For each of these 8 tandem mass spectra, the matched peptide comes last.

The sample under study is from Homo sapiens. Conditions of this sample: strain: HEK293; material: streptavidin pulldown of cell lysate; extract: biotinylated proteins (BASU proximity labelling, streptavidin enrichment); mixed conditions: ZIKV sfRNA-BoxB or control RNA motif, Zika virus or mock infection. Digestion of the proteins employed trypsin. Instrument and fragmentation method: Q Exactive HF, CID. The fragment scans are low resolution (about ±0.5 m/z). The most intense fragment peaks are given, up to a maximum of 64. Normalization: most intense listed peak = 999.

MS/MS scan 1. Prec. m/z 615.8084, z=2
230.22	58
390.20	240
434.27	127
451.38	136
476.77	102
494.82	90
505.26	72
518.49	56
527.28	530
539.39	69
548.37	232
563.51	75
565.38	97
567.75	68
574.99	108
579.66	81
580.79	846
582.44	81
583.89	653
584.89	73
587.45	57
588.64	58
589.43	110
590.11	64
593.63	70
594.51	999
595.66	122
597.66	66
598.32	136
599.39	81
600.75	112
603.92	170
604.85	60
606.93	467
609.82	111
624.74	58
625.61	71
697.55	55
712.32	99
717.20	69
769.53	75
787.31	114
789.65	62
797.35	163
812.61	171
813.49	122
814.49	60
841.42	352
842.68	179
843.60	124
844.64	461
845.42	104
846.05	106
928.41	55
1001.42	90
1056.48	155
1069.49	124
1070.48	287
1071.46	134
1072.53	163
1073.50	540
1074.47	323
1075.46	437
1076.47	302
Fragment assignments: 390.20 y3; 797.35 y6; 434.27 b1; 565.38 b2; 712.32 b3; 841.42 b4; 928.41 b5; 1056.48 b6; 606.93 parent-H2O 2+
Ranked matches: {"[TMTpro]-EMFESQR": "strong, 90%"}
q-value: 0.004
Species: Homo sapiens
Residues the ladder does not order: none

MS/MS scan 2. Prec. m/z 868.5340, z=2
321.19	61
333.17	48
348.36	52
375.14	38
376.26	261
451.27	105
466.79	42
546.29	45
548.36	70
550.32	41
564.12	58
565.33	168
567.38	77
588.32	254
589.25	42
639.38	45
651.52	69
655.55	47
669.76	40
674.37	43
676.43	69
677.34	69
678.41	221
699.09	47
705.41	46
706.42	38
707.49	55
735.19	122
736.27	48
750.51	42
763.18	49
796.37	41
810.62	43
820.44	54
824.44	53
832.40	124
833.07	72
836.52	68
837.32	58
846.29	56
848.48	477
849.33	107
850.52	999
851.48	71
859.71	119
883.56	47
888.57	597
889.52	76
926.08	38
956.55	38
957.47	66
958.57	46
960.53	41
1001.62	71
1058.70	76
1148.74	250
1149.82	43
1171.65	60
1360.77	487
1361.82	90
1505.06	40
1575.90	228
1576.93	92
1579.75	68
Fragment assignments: 451.27 y1; 565.33 y2; 678.41 y3; 888.57 y5; 1001.62 y6; 1148.74 y7; 1360.77 y9; 376.26 b1; 588.32 b3; 735.19 b4; 848.48 b5; 1058.70 b7; 1171.65 b8; 548.36 y2-NH3; 348.36 a1; 707.49 a4; 820.44 a5; 859.71 parent-H2O 2+; 589.25 b3 isotope; 736.27 b4 isotope; 849.33 b5 isotope; 889.52 y5 isotope; 1149.82 y7 isotope; 1361.82 y9 isotope
Ranked matches: {"[TMTpro]-APDFLPLLNK[TMTpro]": "very strong, 99%"}
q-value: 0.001
Species: Homo sapiens
Residues the ladder does not order: P2-D3, P6-L7

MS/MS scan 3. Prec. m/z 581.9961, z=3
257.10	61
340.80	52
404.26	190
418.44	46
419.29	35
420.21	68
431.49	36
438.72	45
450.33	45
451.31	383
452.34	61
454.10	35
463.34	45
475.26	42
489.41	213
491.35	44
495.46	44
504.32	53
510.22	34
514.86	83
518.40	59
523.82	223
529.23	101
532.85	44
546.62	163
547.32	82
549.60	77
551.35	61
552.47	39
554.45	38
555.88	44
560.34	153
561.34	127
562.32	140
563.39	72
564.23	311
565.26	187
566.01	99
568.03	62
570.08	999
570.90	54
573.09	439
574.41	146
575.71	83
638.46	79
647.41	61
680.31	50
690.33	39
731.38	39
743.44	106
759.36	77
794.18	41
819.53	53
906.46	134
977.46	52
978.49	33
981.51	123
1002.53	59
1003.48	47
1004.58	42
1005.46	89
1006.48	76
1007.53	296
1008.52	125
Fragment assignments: 451.31 y1; 680.31 y3; 463.34 y6 2+; 518.40 b2; 690.33 b4; 819.53 b5; 977.46 b7; 489.41 b7 2+; 532.85 b8 2+; 647.41 b10 2+; 562.32 y2-NH3; 523.82 b8-H2O 2+; 574.41 b9-H2O 2+; 452.34 y1 isotope; 978.49 b7 isotope
Ranked matches: {"[TMTpro]-NVATEGTSTQK[TMTpro]": "very strong, 99%"}
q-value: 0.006
Species: Homo sapiens
Residues the ladder does not order: N1-V2, A3-T4, G6-T7, T9-Q10

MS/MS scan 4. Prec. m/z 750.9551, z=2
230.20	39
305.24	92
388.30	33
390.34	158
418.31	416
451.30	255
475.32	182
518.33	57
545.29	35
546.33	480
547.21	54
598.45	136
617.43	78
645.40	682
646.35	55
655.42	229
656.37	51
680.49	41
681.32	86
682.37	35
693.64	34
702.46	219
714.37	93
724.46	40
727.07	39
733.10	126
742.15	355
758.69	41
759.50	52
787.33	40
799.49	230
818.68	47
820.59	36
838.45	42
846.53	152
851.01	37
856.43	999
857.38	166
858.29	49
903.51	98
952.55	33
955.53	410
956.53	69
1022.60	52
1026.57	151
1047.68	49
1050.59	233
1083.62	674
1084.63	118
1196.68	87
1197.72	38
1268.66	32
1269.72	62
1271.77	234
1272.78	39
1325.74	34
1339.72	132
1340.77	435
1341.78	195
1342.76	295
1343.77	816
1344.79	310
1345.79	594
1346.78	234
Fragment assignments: 451.30 y1; 598.45 y2; 655.42 y3; 799.49 y5; 856.43 y6; 955.53 y7; 1026.57 y8; 1083.62 y9; 418.31 b1; 475.32 b2; 546.33 b3; 645.40 b4; 702.46 b5; 759.50 b6; 846.53 b7; 903.51 b8; 1050.59 b9; 724.46 y4-H2O; 838.45 y6-H2O; 390.34 a1; 518.33 a3; 617.43 a4; 1022.60 a9; 742.15 parent-H2O 2+; 547.21 b3 isotope; 646.35 b4 isotope; 656.37 y3 isotope; 857.38 y6 isotope; 956.53 y7 isotope; 1084.63 y9 isotope
Ranked matches: {"[TMTpro]-LGAVGGSGFK[TMTpro]": "very strong, 99%"}
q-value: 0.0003
Species: Homo sapiens
Residues the ladder does not order: none

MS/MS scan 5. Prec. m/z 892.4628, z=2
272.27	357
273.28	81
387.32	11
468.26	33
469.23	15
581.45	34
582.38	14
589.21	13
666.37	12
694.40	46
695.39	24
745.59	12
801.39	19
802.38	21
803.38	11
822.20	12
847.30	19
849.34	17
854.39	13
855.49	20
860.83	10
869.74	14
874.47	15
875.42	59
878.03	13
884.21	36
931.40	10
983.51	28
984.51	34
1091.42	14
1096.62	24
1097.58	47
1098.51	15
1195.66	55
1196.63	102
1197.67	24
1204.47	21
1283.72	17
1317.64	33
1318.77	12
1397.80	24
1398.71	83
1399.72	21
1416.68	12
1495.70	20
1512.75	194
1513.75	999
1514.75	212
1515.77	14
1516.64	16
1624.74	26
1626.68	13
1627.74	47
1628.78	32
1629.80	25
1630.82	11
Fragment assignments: 272.27 y2; 589.21 y5; 468.26 b1; 581.45 b2; 694.40 b3; 983.51 b5; 1096.62 b6; 1195.66 b7; 1397.80 b9; 1512.75 b10; 582.38 b2 isotope; 695.39 b3 isotope
Ranked matches: {"[TMTpro]-YLLC[Carbamidomethyl]ELVSDDPR": "very strong, 99%"}
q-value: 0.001
Species: Homo sapiens
Residues the ladder does not order: C4-E5, S8-D9, P11-R12

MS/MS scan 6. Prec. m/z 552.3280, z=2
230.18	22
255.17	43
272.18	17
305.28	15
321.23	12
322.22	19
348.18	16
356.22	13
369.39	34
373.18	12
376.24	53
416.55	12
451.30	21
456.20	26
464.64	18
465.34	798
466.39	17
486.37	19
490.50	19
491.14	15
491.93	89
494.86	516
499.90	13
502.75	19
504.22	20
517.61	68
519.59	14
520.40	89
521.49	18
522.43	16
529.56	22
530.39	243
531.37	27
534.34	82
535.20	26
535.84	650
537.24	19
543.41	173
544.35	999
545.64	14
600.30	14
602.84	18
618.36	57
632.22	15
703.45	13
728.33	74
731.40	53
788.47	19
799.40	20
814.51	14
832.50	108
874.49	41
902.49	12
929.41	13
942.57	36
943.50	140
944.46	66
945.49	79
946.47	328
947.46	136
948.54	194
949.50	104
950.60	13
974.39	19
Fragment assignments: 728.33 y7; 376.24 b1; 618.36 b4; 731.40 b5; 832.50 b6; 255.17 y2-NH3; 543.41 parent-H2O 2+
Ranked matches: {"[TMTpro]-AGANITPR": "strong, 90%"}
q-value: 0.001
Species: Homo sapiens
Residues the ladder does not order: G2-N4, P7-R8

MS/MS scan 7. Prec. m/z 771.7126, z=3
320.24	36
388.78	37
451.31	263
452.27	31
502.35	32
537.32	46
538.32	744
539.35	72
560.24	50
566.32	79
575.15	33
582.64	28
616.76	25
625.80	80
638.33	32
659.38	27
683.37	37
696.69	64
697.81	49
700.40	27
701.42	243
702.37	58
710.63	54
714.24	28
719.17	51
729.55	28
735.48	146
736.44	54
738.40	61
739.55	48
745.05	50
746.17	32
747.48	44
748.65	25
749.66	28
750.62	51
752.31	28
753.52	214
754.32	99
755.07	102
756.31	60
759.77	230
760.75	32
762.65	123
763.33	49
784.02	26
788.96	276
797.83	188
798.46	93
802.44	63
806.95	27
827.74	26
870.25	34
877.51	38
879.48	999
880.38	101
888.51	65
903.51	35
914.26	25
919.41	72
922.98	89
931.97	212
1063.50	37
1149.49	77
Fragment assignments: 451.31 y1; 538.32 y2; 701.42 y3; 802.44 y4; 903.51 y5; 1063.50 y6; 919.41 b6; 1149.49 b8; 625.80 b9 2+; 683.37 y3-H2O; 797.83 b12-H2O 2+; 879.48 b13-H2O 2+; 922.98 b14-H2O 2+; 539.35 y2 isotope; 702.37 y3 isotope
Ranked matches: {"[TMTpro]-ENADGQTETC[Carbamidomethyl]TTYSK[TMTpro]": "very strong, 99%"}
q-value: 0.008
Species: Homo sapiens
Residues the ladder does not order: E1-Q6, T7-E8

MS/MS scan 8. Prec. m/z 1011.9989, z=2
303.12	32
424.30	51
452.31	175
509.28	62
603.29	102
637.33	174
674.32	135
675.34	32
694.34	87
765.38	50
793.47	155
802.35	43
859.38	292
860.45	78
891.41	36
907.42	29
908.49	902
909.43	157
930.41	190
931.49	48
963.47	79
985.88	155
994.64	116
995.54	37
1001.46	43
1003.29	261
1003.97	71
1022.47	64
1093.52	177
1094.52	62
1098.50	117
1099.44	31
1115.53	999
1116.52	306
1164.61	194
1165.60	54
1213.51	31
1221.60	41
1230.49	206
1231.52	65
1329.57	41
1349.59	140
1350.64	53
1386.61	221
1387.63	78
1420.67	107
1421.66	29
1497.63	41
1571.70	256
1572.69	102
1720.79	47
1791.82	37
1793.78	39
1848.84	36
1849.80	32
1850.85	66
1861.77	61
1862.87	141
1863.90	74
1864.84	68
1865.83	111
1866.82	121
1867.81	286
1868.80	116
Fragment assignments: 303.12 y3; 603.29 y6; 674.32 y7; 802.35 y8; 859.38 y9; 930.41 y10; 1001.46 y11; 1115.53 y12; 1230.49 y13; 1329.57 y14; 1386.61 y15; 1571.70 y17; 452.31 b1; 509.28 b2; 637.33 b3; 694.34 b4; 793.47 b5; 908.49 b6; 1022.47 b7; 1093.52 b8; 1164.61 b9; 1221.60 b10; 1349.59 b11; 1420.67 b12; 1720.79 b15; 1791.82 b16; 1848.84 b17; 1098.50 y12-NH3; 1213.51 y13-NH3; 1497.63 y16-NH3; 891.41 b6-NH3; 424.30 a1; 765.38 a5; 994.64 a7; 1003.29 parent-H2O 2+; 675.34 y7 isotope; 860.45 y9 isotope; 909.43 b6 isotope; 931.49 y10 isotope; 1094.52 b8 isotope; 1099.44 y12-NH3 isotope; 1116.52 y12 isotope; 1165.60 b9 isotope; 1231.52 y13 isotope; 1350.64 b11 isotope; 1387.63 y15 isotope; 1421.66 b12 isotope; 1572.69 y17 isotope; 1849.80 b17 isotope
Ranked matches: {"[TMTpro]-FGQGVDNAAGQAGNEAGR": "very strong, 99%"}
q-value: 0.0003
Species: Homo sapiens
Residues the ladder does not order: G13-E15